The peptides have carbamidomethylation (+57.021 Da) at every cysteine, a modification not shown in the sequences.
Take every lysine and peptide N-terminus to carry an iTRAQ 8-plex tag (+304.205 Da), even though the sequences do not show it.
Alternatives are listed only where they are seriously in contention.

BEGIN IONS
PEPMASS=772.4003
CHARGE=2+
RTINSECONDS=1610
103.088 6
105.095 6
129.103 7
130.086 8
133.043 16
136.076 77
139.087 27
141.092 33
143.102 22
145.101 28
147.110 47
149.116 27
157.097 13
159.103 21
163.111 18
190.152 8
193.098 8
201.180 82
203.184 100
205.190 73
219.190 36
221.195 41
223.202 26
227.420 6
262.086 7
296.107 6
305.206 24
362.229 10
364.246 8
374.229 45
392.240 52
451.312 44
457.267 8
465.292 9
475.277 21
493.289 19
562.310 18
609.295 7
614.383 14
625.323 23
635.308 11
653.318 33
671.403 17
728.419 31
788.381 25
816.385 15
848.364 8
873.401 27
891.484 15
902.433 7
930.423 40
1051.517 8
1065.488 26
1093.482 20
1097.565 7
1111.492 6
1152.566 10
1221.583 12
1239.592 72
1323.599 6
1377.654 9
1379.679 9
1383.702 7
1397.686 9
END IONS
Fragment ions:
Imm-C(cam) 133.043
Imm-Y 136.076
a1 364.246
b1 392.240
y1 451.312
a2 465.292
b2-H2O 475.277
b2 493.289
y2 614.383
a3 625.323
b3-H2O 635.308
b3 653.318
y3 671.403
y4 728.419
a4 788.381
b4 816.385
b5 873.401
y5 891.484
a6 902.433
b6 930.423
y6 1051.517
a7 1065.488
b7 1093.482
y7 1152.566
Candidates, best first:
1. STCYGGYK, 99%
PTMs: only the fixed ones
Elemental formula: C54[13C]14H106N16[15N]2O20S
Monoisotopic mass: 1542.7962 Da
Precursor mass error: -6.6 ppm
Bonds covered: 7 of 7
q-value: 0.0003
Measured neutral mass: 1542.786 Da
Stretches of unproven order: none

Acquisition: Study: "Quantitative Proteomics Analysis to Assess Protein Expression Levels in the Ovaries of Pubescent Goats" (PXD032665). Organism of origin: Capra hircus. The proteins underwent trypsin digestion. The data come from Q Exactive HF.